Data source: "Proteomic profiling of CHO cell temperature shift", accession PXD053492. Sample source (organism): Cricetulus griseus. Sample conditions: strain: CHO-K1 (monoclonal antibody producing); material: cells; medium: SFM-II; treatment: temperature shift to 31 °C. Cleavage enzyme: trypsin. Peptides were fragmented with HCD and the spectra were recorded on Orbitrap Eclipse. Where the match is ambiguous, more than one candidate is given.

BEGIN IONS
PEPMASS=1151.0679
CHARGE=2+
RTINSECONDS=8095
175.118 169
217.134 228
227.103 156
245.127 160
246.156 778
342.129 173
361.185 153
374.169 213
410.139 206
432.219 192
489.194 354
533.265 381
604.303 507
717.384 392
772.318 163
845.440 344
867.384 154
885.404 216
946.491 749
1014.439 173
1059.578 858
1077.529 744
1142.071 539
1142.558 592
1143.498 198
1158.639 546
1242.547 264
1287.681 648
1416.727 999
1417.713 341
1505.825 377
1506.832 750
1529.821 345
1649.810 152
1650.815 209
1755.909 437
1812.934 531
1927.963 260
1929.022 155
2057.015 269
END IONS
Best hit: FPEDGPELEEVLTQLATADAR (99%)
Molecular formula: C100H157N25O37 | Theoretical neutral mass: 2300.1172 Da | Error: +1.7 ppm | Share of listed intensity explained: 85% | Bond coverage: 19 of 20 | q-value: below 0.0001 | Precursor neutral mass: 2300.121 Da | Order not shown by the fragments: P6-E7
Peak identities:
- 175.118: y1
- 246.156: y2
- 361.185: y3
- 432.219: y4
- 533.265: y5
- 604.303: y6
- 717.384: y7
- 845.440: y8
- 946.491: y9
- 1059.578: y10
- 1158.639: y11
- 1287.681: y12
- 1416.727: y13
- 1529.821: y14
- 1755.909: y16
- 1812.934: y17
- 1927.963: y18
- 2057.015: y19
- 1077.529: y20++
- 245.127: b2
- 374.169: b3
- 489.194: b4
- 772.318: b7
- 885.404: b8
- 1014.439: b9
- 1143.498: b10
- 1242.547: b11
- 867.384: b8-H2O
- 217.134: a2
- 1142.071: precursor-H2O++
- 1142.558: precursor-NH3++
- 227.103: int(PE)
- 342.129: int(PED)